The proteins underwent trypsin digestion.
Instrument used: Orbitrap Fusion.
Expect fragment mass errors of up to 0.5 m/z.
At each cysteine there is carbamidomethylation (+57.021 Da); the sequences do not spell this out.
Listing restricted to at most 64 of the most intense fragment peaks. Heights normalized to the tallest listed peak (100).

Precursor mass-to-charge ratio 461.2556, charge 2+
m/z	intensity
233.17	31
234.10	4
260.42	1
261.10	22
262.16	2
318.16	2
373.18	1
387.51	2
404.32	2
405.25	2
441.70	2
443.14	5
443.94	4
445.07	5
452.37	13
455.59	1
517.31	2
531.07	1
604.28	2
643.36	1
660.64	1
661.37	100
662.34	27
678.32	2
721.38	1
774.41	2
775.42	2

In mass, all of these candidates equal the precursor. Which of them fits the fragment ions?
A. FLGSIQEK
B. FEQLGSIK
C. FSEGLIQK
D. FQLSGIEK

It is A, FLGSIQEK.

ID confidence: 99%
Annotation: y3 +QEK 404.32, y4 +I 517.31, y6 +GS 661.37, y7 +L 774.41, b2 +FL 261.10, b3 +G 318.16, b7 775.42, a2 233.17, prec-H2O++ 452.37, y6 isotope 662.34